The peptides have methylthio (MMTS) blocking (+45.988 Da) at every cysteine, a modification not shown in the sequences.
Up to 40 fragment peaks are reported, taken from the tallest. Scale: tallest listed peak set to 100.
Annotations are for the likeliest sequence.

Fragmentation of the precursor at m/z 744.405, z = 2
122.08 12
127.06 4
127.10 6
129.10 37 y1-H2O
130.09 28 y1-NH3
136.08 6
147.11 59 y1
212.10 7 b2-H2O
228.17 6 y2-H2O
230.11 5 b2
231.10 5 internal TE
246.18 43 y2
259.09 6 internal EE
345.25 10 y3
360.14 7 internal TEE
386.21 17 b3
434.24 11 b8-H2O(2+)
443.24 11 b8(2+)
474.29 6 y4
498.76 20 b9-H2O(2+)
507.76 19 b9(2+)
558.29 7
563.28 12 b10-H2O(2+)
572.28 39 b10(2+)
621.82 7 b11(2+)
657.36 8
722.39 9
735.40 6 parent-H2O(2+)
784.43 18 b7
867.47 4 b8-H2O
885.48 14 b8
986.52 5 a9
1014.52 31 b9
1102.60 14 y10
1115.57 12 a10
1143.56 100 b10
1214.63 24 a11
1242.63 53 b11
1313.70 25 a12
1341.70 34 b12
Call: TQRPSTLTEEVVK
Match probability: 0.99
Mods: none
Elemental formula: C63H110N18O23
Monoisotopic mass: 1486.7991 Da
Backbone bonds with an ion: 8 of 12
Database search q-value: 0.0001
Precursor neutral mass: 1486.795 Da

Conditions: The sample was sourced from Marchantia polymorpha. Proteolysis was carried out with trypsin. Instrument = Orbitrap Exploris 480; fragmentation = HCD.